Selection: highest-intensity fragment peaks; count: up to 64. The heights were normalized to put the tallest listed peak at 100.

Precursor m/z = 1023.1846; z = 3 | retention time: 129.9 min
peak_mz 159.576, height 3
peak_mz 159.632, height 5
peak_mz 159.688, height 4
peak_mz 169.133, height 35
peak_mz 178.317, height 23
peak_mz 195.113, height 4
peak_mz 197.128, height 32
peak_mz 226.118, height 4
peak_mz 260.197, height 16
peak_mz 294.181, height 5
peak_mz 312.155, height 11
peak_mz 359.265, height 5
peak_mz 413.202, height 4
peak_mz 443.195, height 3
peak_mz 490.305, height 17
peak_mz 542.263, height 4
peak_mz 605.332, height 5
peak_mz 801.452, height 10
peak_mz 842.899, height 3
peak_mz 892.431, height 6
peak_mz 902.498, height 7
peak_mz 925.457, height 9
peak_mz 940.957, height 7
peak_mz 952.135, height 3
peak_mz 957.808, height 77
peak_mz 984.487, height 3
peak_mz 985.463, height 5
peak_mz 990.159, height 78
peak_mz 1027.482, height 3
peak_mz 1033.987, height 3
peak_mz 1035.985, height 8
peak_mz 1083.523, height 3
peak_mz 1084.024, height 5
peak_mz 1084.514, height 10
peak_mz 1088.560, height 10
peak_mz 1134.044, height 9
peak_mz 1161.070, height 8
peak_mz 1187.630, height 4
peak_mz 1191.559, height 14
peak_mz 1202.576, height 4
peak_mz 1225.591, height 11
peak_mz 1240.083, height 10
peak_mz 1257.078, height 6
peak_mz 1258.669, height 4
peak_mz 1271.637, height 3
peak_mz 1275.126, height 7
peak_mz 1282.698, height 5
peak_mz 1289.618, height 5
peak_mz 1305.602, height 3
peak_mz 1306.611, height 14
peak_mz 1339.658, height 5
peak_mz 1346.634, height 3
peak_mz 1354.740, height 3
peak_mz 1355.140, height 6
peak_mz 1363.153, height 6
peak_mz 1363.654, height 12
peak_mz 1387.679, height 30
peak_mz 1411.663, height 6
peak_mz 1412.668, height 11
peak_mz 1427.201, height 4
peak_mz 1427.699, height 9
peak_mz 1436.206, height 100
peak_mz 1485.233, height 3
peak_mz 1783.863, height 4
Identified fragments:
mz,ion
260.197,y2 +IK
359.265,y3 +V
490.305,y4 +M
605.332,y5 +D
801.452,y7 +PV
902.498,y8 +T
1088.560,y10 +GE
1187.630,y11 +V
1258.669,y12 +A
1161.070,y20^2
1225.591,y21^2 +E
1275.126,y22^2 +V
1387.679,y24^2 +PQ
925.457,y24^3
1436.206,y25^2 +P
957.808,y25^3
990.159,y26^3 +P
197.128,b2 +VP
294.181,b3 +P
940.957,b16^2
1083.523,b19^2 +VGE
1134.044,b20^2 +T
1289.618,b23^2 +PVD
1355.140,b24^2 +M
1427.201,y25-H2O^2
1427.699,y25-NH3^2
1346.634,b24-NH3^2
169.133,a2
195.113,int. PP
226.118,int. PQ
312.155,int. PVD
413.202,int. TPVD
443.195,int. PVDM
542.263,int. PVDMV
1084.024,b19^2 iso1
Sequences that fit:
- VPPPQVESMYRPNWQAVGETPVDMVIK 0.99
Calculated mass: 3066.5307 Da | Precursor error: +0.4 ppm | Explained intensity: 74% | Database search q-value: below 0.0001 | Order taken from the database: P4-Q5, S8-Q15, G18-E19, P21-V22, I26-K27

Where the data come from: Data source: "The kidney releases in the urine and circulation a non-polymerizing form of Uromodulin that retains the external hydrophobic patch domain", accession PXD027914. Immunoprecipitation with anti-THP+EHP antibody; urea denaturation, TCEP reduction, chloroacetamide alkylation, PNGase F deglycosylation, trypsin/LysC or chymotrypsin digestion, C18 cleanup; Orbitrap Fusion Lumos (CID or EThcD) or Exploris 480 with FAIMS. Sample conditions: organism: Homo sapiens; method: Orbitrap Fusion Lumos, trypsin digest, EThcD. The protein sample was treated with trypsin for digestion. The data were collected using HCD fragmentation.